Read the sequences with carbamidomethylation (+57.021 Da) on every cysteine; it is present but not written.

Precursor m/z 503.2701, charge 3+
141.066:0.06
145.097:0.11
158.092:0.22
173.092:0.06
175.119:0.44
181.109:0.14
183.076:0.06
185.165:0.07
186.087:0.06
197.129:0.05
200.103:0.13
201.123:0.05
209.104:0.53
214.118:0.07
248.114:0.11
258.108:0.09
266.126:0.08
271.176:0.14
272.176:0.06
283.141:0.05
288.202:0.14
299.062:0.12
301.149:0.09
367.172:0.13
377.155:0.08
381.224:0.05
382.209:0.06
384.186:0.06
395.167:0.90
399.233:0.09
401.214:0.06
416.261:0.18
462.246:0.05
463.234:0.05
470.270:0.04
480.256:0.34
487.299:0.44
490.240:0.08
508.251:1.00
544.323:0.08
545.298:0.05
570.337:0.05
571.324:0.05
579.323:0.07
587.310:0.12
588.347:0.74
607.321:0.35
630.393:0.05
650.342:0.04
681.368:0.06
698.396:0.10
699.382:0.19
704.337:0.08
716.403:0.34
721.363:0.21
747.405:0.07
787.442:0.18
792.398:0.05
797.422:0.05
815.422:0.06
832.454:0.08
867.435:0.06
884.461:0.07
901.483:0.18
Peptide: HAGEIVNAQTAQLR
Match confidence: firm
Chemical formula: C63H106N22O21
Precursor mass error: -1.2 ppm
Explained intensity: 85%
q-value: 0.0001
Protein match: Reticulon-like protein (MMYC01_201535, A0A175WEB2)
Protein positions: 240-253
Organism: Madurella mycetomatis
Precursor neutral mass: 1506.788 Da
Fragment assignments:
175.119  y1
288.202  y2
416.261  y3
487.299  y4
588.347  y5
716.403  y6
787.442  y7
901.483  y8
209.104  b2
266.126  b3
395.167  b4
508.251  b5
607.321  b6
721.363  b7
792.398  b8
158.092  y1-NH3
271.176  y2-NH3
399.233  y3-NH3
470.270  y4-NH3
570.337  y5-H2O
571.324  y5-NH3
698.396  y6-H2O
699.382  y6-NH3
884.461  y8-NH3
248.114  b3-H2O
377.155  b4-H2O
490.240  b5-H2O
704.337  b7-NH3
181.109  a2
367.172  a4
480.256  a5
579.323  a6
145.097  int. TA-CO
173.092  int. TA
186.087  int. NA
200.103  int. AQ
214.118  int. VN
258.108  int. AGE
283.141  int. AQT-H2O
301.149  int. AQT

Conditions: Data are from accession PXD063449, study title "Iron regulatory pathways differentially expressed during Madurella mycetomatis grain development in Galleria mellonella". Sample organism: Madurella mycetomatis. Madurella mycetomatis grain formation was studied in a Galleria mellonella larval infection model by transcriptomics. Sample conditions: strain: MM55; material: mycelia; treatment: iron limitation; time: 7 days; medium: iron-deplete yeast nitrogen base with glucose and glutamine, pH 6.5; extract: SDS lysate, FASP tryptic digest. The digestion used trypsin. These are HCD spectra acquired on Q Exactive.